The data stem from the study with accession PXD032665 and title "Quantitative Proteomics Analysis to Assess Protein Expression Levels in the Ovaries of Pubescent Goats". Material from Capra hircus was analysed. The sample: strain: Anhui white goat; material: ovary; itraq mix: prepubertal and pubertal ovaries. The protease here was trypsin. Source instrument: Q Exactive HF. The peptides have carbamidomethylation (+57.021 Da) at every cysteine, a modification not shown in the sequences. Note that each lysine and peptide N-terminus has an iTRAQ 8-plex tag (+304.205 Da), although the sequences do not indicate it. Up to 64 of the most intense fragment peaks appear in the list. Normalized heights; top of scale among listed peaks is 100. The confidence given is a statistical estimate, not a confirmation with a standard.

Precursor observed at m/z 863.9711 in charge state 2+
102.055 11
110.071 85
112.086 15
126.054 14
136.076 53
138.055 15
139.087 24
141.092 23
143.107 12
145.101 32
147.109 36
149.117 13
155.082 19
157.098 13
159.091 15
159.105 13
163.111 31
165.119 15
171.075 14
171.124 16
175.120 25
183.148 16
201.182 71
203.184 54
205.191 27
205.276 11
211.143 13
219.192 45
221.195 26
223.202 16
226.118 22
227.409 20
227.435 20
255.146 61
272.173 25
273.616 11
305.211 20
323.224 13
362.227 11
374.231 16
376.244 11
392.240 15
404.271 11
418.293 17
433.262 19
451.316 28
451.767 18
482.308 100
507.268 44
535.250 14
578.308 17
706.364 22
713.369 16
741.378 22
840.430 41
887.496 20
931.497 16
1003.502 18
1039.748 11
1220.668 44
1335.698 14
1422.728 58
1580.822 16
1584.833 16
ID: SN[Deamidated]SFVYLEPLPR (0.99)
Calculated mass: 1725.9244 Da
Mass error: +1.9 ppm
Precursor neutral mass: 1725.928 Da
Stretches of unproven order: S3-F4, L7-E8, P9-L10
Annotated peaks:
| m/z | ion |
|---|---|
| 102.055 | Imm-E |
| 112.086 | Imm-R-NH3 |
| 136.076 | Imm-Y |
| 175.120 | y1 |
| 255.146 | y2-NH3 |
| 272.173 | y2 |
| 305.211 | tag ion |
| 392.240 | b1 |
| 482.308 | y4 |
| 507.268 | b2 |
| 741.378 | b4 |
| 840.430 | b5 |
| 887.496 | y7 |
| 1003.502 | b6 |
| 1220.668 | y10 |
| 1335.698 | y11 |